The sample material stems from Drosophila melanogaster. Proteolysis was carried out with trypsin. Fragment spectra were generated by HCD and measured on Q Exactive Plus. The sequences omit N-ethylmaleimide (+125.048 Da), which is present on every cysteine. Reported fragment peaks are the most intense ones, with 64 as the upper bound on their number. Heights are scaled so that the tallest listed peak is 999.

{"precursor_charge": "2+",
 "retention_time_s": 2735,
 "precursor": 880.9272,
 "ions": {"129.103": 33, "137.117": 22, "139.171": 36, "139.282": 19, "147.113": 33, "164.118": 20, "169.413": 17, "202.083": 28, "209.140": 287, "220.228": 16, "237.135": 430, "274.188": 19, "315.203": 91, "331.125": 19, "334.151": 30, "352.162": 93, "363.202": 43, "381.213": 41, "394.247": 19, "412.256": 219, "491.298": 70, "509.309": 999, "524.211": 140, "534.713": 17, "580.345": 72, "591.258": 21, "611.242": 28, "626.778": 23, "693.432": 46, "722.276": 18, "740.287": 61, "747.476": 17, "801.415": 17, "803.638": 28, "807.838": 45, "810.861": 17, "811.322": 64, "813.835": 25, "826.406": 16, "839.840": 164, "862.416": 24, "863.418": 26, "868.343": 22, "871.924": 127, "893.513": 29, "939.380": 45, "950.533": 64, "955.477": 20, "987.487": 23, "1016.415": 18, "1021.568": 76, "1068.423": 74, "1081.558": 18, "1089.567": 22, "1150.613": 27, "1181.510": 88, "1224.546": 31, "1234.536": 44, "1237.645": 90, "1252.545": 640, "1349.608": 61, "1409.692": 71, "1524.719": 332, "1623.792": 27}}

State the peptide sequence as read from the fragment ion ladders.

Precursor m/z 880.9272, charge 2+, neutral mass 1759.840 Da.

y series, C-terminal end first, starting from the mass of water plus a proton (19.018):
y1 147.113: +128.095 = K
y3 315.203: +168.090 = a gap, perhaps A + P
y4 412.256: +97.053 = P
y5 509.309: +97.053 = P
y6 580.345: +71.036 = A
y7 693.432: +113.087 = L/I
y9 893.513: +200.081 = a gap, perhaps A + E
y10 950.533: +57.020 = G
y11 1021.568: +71.035 = A
y12 1150.613: +129.045 = E
y13 1237.645: +87.032 = S
y15 1409.692: +172.047 = a gap, perhaps D + G
y16 1524.719: +115.027 = D
y17 1623.792: +99.073 = V
What remains between the final y ion and the whole peptide (MH+)? 137.06 = H

Stepping through the b ions from the N-terminus, beginning from a proton (1.007):
b2 237.135: +236.128 = a gap, perhaps H + V
b3 352.162: +115.027 = D
b5 524.211: +172.049 = a gap, perhaps D + G
b6 611.242: +87.031 = S
b7 740.287: +129.045 = E
b8 811.322: +71.035 = A
b9 868.343: +57.021 = G
b10 939.380: +71.037 = A
b11 1068.423: +129.043 = E
b12 1181.510: +113.087 = L/I
b13 1252.545: +71.035 = A
b14 1349.608: +97.063 = P

These singly charged ions give only part of the sequence: HVD{172.049}SEAGAELAPP{168.090}K. Leu and Ile weigh the same, so both are written L.

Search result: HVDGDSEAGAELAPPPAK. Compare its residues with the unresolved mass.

GD weighs 172.048, for the gap of 172.049.
PA weighs 168.090, for the gap of 168.090.
Its calculated mass is 1759.838 Da, and the precursor gives 1759.840.

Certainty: confident
Explained peaks: y1-18 = 129.103 | y1 = 147.113 | a2 = 209.140 | b2 = 237.135 | y3 = 315.203 | b3-18 = 334.151 | b3 = 352.162 | internal APPP = 363.202 | y4-18 = 394.247 | y4 = 412.256 | y5 = 509.309 | b5 = 524.211 | b11^2 = 534.713 | y6 = 580.345 | b12^2 = 591.258 | b6 = 611.242 | b13^2 = 626.778 | y7 = 693.432 | b7-18 = 722.276 | b7 = 740.287 | b8 = 811.322 | b9 = 868.343 | p-18^2 = 871.924 | y9 = 893.513 | b10 = 939.380 | y10 = 950.533 | y11 = 1021.568 | b11 = 1068.423 | y12 = 1150.613 | b12 = 1181.510 | a13 = 1224.546 | b13-18 = 1234.536 | y13 = 1237.645 | b13 = 1252.545 | b14 = 1349.608 | y15 = 1409.692 | y16 = 1524.719 | y17 = 1623.792